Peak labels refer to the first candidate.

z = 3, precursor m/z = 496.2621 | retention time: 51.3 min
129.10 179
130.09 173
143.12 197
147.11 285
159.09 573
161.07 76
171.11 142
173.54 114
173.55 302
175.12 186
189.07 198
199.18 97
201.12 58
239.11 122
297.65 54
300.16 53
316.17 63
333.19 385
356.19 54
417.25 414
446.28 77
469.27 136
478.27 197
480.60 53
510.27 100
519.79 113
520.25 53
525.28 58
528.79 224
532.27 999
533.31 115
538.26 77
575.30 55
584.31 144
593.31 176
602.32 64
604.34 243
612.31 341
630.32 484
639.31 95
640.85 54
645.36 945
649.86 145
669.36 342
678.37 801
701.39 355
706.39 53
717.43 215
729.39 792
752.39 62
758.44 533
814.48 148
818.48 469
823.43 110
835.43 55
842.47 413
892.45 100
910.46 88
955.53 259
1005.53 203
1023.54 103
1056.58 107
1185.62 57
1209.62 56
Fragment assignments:
678.37  y12++
159.09  imm W
818.48  y7
333.19  y2
669.36  y12-H2O++
147.11  y1
955.53  y8
604.34  y5
528.79  y9++
717.43  y6
189.07  b2
143.12  internal GL-CO
478.27  y8++
129.10  y1-H2O
593.31  y10++
130.09  y1-NH3
649.86  y11++
584.31  y10-H2O++
171.11  internal GL
469.27  y8-H2O++
239.11  internal TH
533.31  y4
519.79  y9-H2O++
1056.58  y9
446.28  y3
161.07  a2
316.17  y2-NH3
201.12  internal SL
1185.62  y10
640.85  y11-H2O++
300.16  internal GLE
Candidates, best first:
  MGLETHTLASLWK (prob. 99%)
Theoretical neutral mass: 1485.7650 Da
Precursor error: -0.3 ppm
Bond coverage: 12 of 12
Taxon: Mus musculus
Observed mass: 1485.764 Da
Order taken from the database: none

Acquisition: Source species: Mus musculus. The study tests whether monoclonal anti-citrullinated protein antibodies from rheumatoid arthritis patients are pathogenic or protective in mouse arthritis models. For this dataset, proteins from LPS-stimulated mouse macrophages were immunoprecipitated with biotinylated monoclonal antibodies (E4, the L2 antibody and the E4 mutant) to compare which proteins each antibody binds. Sample conditions: material: macrophage protein extract; treatment: LPS stimulation overnight; dose: 500 ng/ml LPS; extract: immunoprecipitation with biotinylated monoclonal antibody. Proteolysis: trypsin. Fragmentation: HCD; instrument: Orbitrap Fusion Lumos.